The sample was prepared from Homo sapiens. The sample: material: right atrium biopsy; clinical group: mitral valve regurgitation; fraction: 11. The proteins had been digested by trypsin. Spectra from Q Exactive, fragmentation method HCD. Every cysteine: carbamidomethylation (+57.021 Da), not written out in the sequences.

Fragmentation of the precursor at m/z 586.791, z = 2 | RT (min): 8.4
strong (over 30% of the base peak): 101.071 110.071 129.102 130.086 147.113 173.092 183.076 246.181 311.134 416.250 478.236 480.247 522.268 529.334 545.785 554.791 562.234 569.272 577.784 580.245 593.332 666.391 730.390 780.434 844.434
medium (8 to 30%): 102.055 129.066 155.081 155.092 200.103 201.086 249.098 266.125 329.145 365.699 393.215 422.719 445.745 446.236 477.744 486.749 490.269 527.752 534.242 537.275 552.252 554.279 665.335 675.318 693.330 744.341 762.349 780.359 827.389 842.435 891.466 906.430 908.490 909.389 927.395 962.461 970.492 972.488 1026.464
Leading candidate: EAQNHISM[Oxidation]VK - firm
Mods: oxidation on M8; Molecular formula: C48H81N15O17S; Intensity explained: 79%; Cleavages seen: 9 of 9; Source protein: Nebulette (NEBL, O76041); Neutral mass: 1171.567 Da
Assigned peaks: 101.07 -> Imm-Q, 102.06 -> a1+, 110.07 -> Imm-H, 129.10 -> y1-H2O+, 130.09 -> y1-NH3+, 147.11 -> y1+, 173.09 -> a2+, 183.08 -> b2-H2O+, 200.10 -> int. AQ, 201.09 -> b2+, 246.18 -> y2+, 311.13 -> b3-H2O+, 329.15 -> b3+, 365.70 -> y6++, 393.22 -> y3+, 416.25 -> y4-CH4SO+, 422.72 -> y7++, 477.74 -> y8-H2O++, 478.24 -> y8-NH3++, 480.25 -> y4+, 486.75 -> y8++, 490.27 -> y9-CH4SO++, 522.27 -> y9++, 529.33 -> y5-CH4SO+, 552.25 -> a5+, 554.79 -> precursor-CH4SO++, 562.23 -> b5-H2O+, 577.78 -> precursor-H2O++, 580.25 -> b5+, 593.33 -> y5+, 665.34 -> a6+, 666.39 -> y6-CH4SO+, 675.32 -> b6-H2O+, 693.33 -> b6+, 730.39 -> y6+, 762.35 -> b7-H2O+, 780.36 -> b7+, 780.43 -> y7-CH4SO+, 844.43 -> y7+, 908.49 -> y8-CH4SO+, 909.39 -> b8-H2O+, 927.40 -> b8+, 962.46 -> b9-CH4SO+, 972.49 -> y8+, 1026.46 -> b9+